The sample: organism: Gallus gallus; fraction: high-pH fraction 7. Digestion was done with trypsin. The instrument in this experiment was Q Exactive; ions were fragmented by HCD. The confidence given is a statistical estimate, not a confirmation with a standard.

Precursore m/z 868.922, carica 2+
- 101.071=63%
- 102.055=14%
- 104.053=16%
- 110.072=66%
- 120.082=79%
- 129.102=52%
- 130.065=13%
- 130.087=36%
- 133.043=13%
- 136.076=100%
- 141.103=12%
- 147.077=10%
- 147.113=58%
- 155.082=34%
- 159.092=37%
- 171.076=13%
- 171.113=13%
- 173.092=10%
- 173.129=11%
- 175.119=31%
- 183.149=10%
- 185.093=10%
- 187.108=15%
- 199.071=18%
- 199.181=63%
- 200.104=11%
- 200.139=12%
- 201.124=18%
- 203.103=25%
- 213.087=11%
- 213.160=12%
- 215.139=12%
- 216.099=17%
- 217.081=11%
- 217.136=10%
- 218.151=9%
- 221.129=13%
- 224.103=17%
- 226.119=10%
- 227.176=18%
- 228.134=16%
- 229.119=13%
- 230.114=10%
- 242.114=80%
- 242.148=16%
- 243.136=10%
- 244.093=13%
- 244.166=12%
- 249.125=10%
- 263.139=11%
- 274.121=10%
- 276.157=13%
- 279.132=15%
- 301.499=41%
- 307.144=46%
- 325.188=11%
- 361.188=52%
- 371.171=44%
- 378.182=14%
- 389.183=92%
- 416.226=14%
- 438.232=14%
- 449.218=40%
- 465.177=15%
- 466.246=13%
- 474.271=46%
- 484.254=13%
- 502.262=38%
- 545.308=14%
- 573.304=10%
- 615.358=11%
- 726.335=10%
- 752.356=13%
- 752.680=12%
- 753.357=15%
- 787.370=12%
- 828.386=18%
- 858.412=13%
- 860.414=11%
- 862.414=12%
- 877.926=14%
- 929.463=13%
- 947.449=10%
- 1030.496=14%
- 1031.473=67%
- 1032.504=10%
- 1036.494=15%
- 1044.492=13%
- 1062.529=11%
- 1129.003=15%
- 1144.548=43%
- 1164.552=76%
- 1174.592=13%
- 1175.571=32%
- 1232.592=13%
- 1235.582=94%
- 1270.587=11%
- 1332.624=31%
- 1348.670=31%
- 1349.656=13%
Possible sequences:
1. PGSFIAGADIDMIAAC[Carbamidomethyl]K: firm, 99%
Calculated monoisotopic mass: 1735.8273 Da
Matched intensity: 41%
Cleavages seen: 10 of 16
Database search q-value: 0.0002
Order not fixed by the main ion series: P1-G2, G7-D11, M12-I13
Fragment annotation: 104.05 immonium M, 120.08 immonium F, 129.10 y1-H2O, 130.09 y1-NH3, 133.04 immonium C(cam), 147.11 y1, 155.08 b2, 200.10 int. AGA, 224.10 b3-H2O, 242.11 b3, 242.15 int. IAG, 244.09 int. GAD, 307.14 y2, 361.19 a4, 371.17 b4-H2O, 378.18 y3, 389.18 b4, 449.22 y4, 474.27 a5, 484.25 b5-H2O, 502.26 b5, 545.31 a6, 573.30 b6, 860.41 precursor-NH3 2+, 1044.49 b11, 1235.58 y12, 1348.67 y13